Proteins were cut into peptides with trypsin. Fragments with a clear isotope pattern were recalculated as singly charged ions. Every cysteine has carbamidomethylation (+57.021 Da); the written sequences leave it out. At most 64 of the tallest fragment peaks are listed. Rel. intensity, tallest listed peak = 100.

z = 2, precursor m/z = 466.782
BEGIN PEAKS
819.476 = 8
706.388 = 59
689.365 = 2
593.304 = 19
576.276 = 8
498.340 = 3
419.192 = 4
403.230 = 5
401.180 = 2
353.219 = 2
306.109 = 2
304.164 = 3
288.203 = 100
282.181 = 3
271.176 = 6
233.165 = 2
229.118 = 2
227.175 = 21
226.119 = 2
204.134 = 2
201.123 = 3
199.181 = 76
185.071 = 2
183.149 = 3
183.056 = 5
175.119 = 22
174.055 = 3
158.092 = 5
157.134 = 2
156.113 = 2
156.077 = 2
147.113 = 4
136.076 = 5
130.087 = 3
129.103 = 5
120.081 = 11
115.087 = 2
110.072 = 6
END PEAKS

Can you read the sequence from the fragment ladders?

Precursor m/z 466.782 at 2+ works out to 931.549 Da neutral mass.

We read the y series from the C-terminus, starting from water plus a proton (19.018):
y1 175.119: +156.101 = R
y2 288.203: +113.084 = L/I
y3 403.230: +115.027 = D
y4 593.304: +190.074 = W(+3.99)
y5 706.388: +113.084 = L/I
y6 819.476: +113.088 = L/I
Last y ion to whole peptide (MH+): 113.08 = L/I

The peptide comes out as LIIW(kyn)DIR, calculated mass 931.549 Da. These steps cannot tell L from I.

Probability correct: 85%
Labelled peaks: 158.092 y1-NH3 | 175.119 y1 | 199.181 a2 | 201.123 int DI-CO | 227.175 b2 | 229.118 int DI | 271.176 y2-NH3 | 288.203 y2 | 304.164 int IW(kyn) | 306.109 int W(kyn)D | 403.230 y3 | 419.192 int IW(kyn)D | 576.276 y4-NH3 | 593.304 y4 | 689.365 y5-NH3 | 706.388 y5 | 819.476 y6